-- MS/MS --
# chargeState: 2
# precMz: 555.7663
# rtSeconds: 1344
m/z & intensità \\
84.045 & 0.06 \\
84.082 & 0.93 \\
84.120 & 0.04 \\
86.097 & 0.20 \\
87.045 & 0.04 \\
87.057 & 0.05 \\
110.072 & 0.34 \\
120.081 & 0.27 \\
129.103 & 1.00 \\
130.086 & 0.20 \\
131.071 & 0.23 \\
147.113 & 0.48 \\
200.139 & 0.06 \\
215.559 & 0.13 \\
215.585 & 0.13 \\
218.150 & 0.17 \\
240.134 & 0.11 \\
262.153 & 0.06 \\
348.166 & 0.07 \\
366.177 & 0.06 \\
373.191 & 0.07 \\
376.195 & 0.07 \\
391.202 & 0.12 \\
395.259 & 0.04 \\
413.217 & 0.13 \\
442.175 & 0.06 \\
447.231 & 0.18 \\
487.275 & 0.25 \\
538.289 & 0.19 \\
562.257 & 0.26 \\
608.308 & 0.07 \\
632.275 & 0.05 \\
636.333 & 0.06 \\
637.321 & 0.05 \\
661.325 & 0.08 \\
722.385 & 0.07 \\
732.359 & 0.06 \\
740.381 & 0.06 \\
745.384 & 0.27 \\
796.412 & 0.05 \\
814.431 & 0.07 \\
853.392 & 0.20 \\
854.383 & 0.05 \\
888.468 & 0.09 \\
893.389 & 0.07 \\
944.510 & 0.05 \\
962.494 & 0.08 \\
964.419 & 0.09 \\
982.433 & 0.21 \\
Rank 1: KENMENFAK
Assignment confidence: high
Modified residues: none
Elemental formula: C47H75N13O16S
Monoisotopic mass: 1109.5175 Da
Precursor mass error: +0.5 ppm
Bonds covered: 6 of 8
Source protein: ATP-dependent protease ATPase subunit ClpY (PF3D7_0907400, Q8I377)
Residues: 341-349
Fragment matches: 84.045 (imm(E-H2O)), 84.082 (imm(K-NH3)), 87.057 (imm(N)), 120.081 (imm(F)), 129.103 (y1-H2O), 130.086 (y1-NH3), 147.113 (y1), 200.139 (y2-H2O), 218.150 (y2), 240.134 (y4 2+), 608.308 (y5), 632.275 (b5), 853.392 (y7), 893.389 (b7), 964.419 (b8), 982.433 (y8)

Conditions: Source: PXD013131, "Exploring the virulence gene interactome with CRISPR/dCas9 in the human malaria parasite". The biological source of the sample is Plasmodium falciparum 3D7. The sample: strain: 3D7. The enzyme used for digestion was trypsin. Peptides were fragmented with HCD and the spectra were recorded on Q Exactive HF-X.